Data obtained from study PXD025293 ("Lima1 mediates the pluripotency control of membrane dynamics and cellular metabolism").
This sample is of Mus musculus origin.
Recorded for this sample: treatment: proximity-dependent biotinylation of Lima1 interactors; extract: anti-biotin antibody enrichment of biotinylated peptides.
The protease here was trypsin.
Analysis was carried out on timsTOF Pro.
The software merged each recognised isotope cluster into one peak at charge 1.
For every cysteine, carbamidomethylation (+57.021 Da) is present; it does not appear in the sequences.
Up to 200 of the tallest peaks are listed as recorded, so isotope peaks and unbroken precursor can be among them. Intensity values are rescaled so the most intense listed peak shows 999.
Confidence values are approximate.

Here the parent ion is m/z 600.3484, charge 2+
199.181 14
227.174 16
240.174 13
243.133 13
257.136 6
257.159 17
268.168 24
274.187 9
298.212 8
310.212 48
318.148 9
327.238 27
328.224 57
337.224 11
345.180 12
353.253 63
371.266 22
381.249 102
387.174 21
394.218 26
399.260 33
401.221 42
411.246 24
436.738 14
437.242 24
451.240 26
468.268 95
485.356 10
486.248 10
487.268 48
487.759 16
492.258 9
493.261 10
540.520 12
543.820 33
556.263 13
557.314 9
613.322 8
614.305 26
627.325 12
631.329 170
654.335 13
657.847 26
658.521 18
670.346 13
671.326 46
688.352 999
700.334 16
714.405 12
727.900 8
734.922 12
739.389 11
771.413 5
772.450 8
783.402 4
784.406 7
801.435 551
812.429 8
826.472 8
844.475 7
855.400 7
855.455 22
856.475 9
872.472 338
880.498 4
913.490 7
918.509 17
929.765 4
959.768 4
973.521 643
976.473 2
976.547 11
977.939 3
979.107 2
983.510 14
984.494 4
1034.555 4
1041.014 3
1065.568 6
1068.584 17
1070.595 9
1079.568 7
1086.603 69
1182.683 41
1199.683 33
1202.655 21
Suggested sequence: LLTAIGYGHVR (99%)
Formula: C55H90N16O14
Theoretical neutral mass: 1198.6822 Da
Intensity explained: 83%
From protein: Ubiquitin carboxyl-terminal hydrolase 9X (Usp9x, P70398)
Location: 1158-1168
Organism: Mus musculus
Precursor neutral mass: 1198.682 Da
Cleavage: one end was not made by the enzyme
Residues the ladder does not order: V10-R11
Marked peaks:
199.18	a2
227.17	b2
257.16	y2-NH3
274.19	y2
310.21	b3-H2O
328.22	b3
371.27	a4
381.25	b4-H2O
394.22	y3-NH3
399.26	b4
401.22	y7(2+)
411.25	y3
436.74	y8(2+)
451.24	y4-NH3
468.27	y4
487.27	y9(2+)
614.31	y5-NH3
631.33	y5
671.33	y6-NH3
688.35	y6
784.41	y7-NH3
801.44	y7
872.47	y8
973.52	y9
1068.58	y10-H2O
1086.60	y10
1199.68	p